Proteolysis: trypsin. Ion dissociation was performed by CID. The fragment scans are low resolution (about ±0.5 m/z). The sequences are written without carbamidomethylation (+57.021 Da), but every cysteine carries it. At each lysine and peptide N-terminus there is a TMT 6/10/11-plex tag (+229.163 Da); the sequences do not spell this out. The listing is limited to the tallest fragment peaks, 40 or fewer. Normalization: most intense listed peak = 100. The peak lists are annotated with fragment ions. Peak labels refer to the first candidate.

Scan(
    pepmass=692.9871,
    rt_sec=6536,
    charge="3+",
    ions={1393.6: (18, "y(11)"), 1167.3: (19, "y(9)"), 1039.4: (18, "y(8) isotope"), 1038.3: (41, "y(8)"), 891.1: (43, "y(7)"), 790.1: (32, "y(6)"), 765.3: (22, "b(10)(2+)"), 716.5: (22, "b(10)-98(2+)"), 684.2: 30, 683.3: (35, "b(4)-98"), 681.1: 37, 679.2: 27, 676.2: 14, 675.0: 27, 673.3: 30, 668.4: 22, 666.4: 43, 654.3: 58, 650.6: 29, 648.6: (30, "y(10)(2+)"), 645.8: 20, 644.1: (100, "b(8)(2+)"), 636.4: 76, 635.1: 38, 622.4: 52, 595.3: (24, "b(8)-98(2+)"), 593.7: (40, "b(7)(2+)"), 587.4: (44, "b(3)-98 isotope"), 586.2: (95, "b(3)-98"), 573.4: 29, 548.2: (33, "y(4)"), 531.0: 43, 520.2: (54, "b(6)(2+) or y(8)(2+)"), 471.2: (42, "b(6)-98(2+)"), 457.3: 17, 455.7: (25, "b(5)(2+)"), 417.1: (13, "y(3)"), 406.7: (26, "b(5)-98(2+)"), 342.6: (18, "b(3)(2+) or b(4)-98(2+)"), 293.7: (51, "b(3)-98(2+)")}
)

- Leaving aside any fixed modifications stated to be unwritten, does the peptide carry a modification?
  Yes, record phosphorylation on S3.

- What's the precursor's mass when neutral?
  Neutral mass = 3 × (m/z − 1.00728) = 2075.939 Da.

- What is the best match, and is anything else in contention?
  RMS[+79.9663]PEEFTEIMNQR, probability 0.99

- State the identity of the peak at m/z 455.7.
  Ion: b(5)(2+). m/z: 455.7. Corresponds to the first 5 residues (RMSPE), charge 2+.